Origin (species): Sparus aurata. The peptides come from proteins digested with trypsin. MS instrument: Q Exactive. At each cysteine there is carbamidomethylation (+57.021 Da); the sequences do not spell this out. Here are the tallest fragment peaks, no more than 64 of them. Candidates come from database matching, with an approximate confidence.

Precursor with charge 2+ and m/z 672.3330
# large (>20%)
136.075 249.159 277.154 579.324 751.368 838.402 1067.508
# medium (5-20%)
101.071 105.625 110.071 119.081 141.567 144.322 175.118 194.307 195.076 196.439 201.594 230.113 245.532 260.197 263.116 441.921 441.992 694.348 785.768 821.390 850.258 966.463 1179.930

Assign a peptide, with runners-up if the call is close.
YITQSGDYQLR [high]

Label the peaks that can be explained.
a2 249.16, imm(Y) 136.08, y7 838.40, y9 1067.51, y6 751.37, y4 579.32, b2 277.15, internal TQ 230.11, y8 966.46, y5 694.35, y1 175.12, imm(Q) 101.07

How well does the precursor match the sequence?
Calculated m/z 672.3331 implies an error of -0.2 ppm.

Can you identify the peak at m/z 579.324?
The peak at m/z 579.324 comes from y4, that is, the last 4 residues (YQLR), charge 1+.

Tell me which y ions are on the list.
y1, y4, y5, y6, y7, y8 and y9.